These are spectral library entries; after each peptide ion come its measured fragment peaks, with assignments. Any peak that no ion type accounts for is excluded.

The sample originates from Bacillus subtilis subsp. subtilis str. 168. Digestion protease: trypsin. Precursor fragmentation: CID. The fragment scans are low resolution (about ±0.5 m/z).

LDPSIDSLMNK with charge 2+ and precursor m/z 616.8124
229.10 22 b(2)
494.01 39 y(9)-H2O^2
502.87 999 y(9)^2
592.37 21 y(5)
607.72 73 precursor-H2O^2
707.39 34 y(6)
1004.60 135 y(9)
1005.69 14 y(9) iso1
Est. probability: 0.99

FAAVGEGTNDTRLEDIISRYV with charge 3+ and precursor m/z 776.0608
281.19 33 y(2)
290.15 48 b(3)
389.20 48 b(4)
437.27 32 y(3)
524.28 70 y(4)
575.37 25 b(6)
637.42 102 y(5)
638.50 40 y(5) iso1
682.80 138 y(11)^2 or b(19)^3
703.60 111 y(19)^3
737.30 379 b(20)^3
845.79 91 b(16)^2
865.63 36 y(7)
876.74 287 y(15)^2
941.18 134 y(16)^2
960.91 86 y(17)-H2O^2 or y(17)-NH3^2
969.81 999 y(17)^2
1019.30 321 y(18)^2
1023.86 470 b(19)^2
1054.81 327 y(19)^2
1105.42 204 b(20)^2
Est. probability: 0.99